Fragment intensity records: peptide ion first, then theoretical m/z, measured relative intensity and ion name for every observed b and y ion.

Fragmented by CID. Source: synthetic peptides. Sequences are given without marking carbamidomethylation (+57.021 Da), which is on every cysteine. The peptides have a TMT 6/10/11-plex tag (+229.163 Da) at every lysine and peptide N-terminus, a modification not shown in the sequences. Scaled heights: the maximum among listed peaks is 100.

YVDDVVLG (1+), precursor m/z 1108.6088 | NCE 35
393.234	5	b(1)+
492.302	6	b(2)+
607.329	26	b(3)+
722.356	76	b(4)+
821.424	63	b(5)+
920.493	100	b(6)+
1033.577	79	b(7)+

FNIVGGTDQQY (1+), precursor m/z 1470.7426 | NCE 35
491.282	16	b(2)+
604.366	28	b(3)+
703.434	45	b(4)+
760.456	16	b(5)+
768.316	2	y(7)+
817.477	9	b(6)+
867.384	3	y(8)+
918.525	12	b(7)+
1033.552	100	b(8)+
1094.511	3	y(10)+
1161.610	27	b(9)+
1289.669	52	b(10)+

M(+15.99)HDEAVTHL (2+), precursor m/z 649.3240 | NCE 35
269.161	29	y(2)+
335.182	2	y(6)++
370.208	28	y(3)+
377.206	4	b(1)+
379.671	2	b(4)++
415.189	10	b(5)++
461.225	1	y(8)++
464.723	10	b(6)++
469.277	4	y(4)+
514.265	4	b(2)+
515.247	14	b(7)++
540.314	13	y(5)+
583.777	100	b(8)++
629.291	35	b(3)+
669.357	25	y(6)+
758.334	14	b(4)+
784.384	3	y(7)+
829.371	12	b(5)+
921.442	8	y(8)+
928.440	68	b(6)+
1029.487	44	b(7)+

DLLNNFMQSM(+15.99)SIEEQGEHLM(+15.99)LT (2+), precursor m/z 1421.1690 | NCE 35
458.281	12	b(2)+
571.365	12	b(3)+
630.328	12	y(5)+
685.408	12	b(4)+
799.451	19	b(5)+
816.392	19	y(7)+
946.520	44	b(6)+
1073.493	12	y(9)+
1077.560	19	b(7)+
1078.969	6	y(18)++
1175.038	81	b(18)++
1202.536	31	y(10)+
1205.619	31	b(8)+
1231.580	75	b(19)++
1249.074	6	y(21)++
1292.651	12	b(9)+
1305.098	100	b(20)++
1315.620	31	y(11)+
1361.640	88	b(21)++
1402.652	19	y(12)+
1439.686	12	b(10)+
1526.718	12	b(11)+
1636.719	6	y(14)+
1639.802	31	b(12)+
1768.845	25	b(13)+
1897.887	19	b(14)+

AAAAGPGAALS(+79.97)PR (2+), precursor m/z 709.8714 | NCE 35
272.172	100	y(2)+
301.207	15	b(1)+
372.244	11	b(2)+
376.179	30	y(7)++
424.705	2	y(8)++
439.170	14	y(3)+
443.282	23	b(3)+
453.216	3	y(9)++
488.734	8	y(10)++
514.319	24	b(4)+
524.253	2	y(11)++
552.254	9	y(4)+
571.340	30	b(5)+
623.291	10	y(5)+
668.393	23	b(6)+
694.328	33	y(6)+
725.414	8	b(7)+
751.350	10	y(7)+
796.451	21	b(8)+
848.403	17	y(8)+
867.489	25	b(9)+
905.424	15	y(9)+
976.461	13	y(10)+
980.573	20	b(10)+
1047.498	6	y(11)+
1118.535	7	y(12)+
1147.571	2	b(11)+
1244.624	8	b(12)+

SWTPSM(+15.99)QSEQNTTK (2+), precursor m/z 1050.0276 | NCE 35
376.276	14	y(1)+
503.282	43	b(2)+
604.329	100	b(3)+
820.473	29	y(5)+
1036.547	14	y(7)+
1164.606	14	y(8)+
1495.726	57	y(11)+

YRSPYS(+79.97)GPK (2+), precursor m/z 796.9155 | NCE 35
367.213	3	b(4)++
376.276	25	y(1)+
393.234	5	b(1)+
430.709	2	y(5)++
448.745	2	b(5)++
473.328	20	y(2)+
479.236	2	y(6)++
522.752	4	y(7)++
530.350	66	y(3)+
532.244	2	b(6)++
549.335	21	b(2)+
560.755	7	b(7)++
600.802	5	y(8)++
609.281	14	b(8)++
636.367	28	b(3)+
697.348	24	y(4)+
733.419	100	b(4)+
860.412	11	y(5)+
896.483	8	b(5)+
957.464	18	y(6)+
1044.496	9	y(7)+
1063.481	14	b(6)+
1120.503	4	b(7)+
1217.555	4	b(8)+

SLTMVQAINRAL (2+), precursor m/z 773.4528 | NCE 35
317.202	16	b(1)+
329.206	6	y(6)++
359.240	3	y(3)+
393.235	1	y(7)++
430.286	16	b(2)+
442.769	2	y(8)++
473.283	9	y(4)+
531.334	23	b(3)+
558.813	3	y(10)++
586.367	13	y(5)+
615.355	5	y(11)++
657.404	16	y(6)+
662.374	45	b(4)+
672.387	85	b(10)++
707.906	100	b(11)++
761.443	26	b(5)+
785.463	20	y(7)+
884.531	26	y(8)+
889.501	31	b(6)+
960.539	38	b(7)+
1015.572	23	y(9)+
1073.623	22	b(8)+
1116.619	39	y(10)+
1187.666	7	b(9)+
1229.703	18	y(11)+

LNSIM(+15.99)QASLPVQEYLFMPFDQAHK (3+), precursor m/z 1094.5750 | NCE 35
343.254	6	b(1)+
356.719	2	y(4)++
376.276	24	y(1)+
414.232	5	y(5)++
457.297	3	b(2)+
487.766	4	y(6)++
513.335	19	y(2)+
536.293	26	y(7)++
544.329	5	b(3)+
584.372	13	y(3)+
601.813	11	y(8)++
657.413	15	b(4)+
675.347	10	y(9)++
712.430	14	y(4)+
731.889	10	y(10)++
804.449	12	b(5)+
813.421	9	y(11)++
827.457	10	y(5)+
877.942	14	y(12)++
932.507	16	b(6)+
941.972	4	y(13)++
974.526	11	y(6)+
991.506	7	y(14)++
1003.544	24	b(7)+
1040.032	22	y(15)++
1071.578	94	y(7)+
1140.090	15	y(17)++
1175.609	6	y(18)++
1202.619	33	y(8)+
1203.661	100	b(9)+
1239.638	3	y(19)++
1300.713	4	b(10)+
1313.156	4	y(20)++
1349.687	27	y(9)+
1369.698	3	y(21)++
1399.782	13	b(11)+
1413.214	6	y(22)++
1453.725	12	b(23)++
1462.771	13	y(10)+
1470.235	5	y(23)++
1527.840	9	b(12)+
1625.835	3	y(11)+
1656.883	4	b(13)+
1754.877	3	y(12)+
1819.946	3	b(14)+
1933.030	2	b(15)+

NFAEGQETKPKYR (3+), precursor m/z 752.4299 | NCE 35
338.182	3	y(2)+
344.213	19	b(1)+
396.750	12	y(4)++
491.282	16	b(2)+
562.319	16	b(3)+
575.379	13	y(5)++
625.903	59	y(6)++
690.424	9	y(7)++
691.361	57	b(4)+
695.440	20	y(3)+
732.398	100	b(9)++
782.964	61	y(9)++
792.493	35	y(4)+
847.486	9	y(10)++
876.441	11	b(6)+
883.004	19	y(11)++
956.538	48	y(12)++
959.554	8	b(11)++
1005.484	44	b(7)+
1041.085	79	b(12)++
1106.532	5	b(8)+
1149.751	4	y(5)+
1250.798	3	y(6)+
1379.841	1	y(7)+
1463.789	7	b(9)+
1564.921	1	y(9)+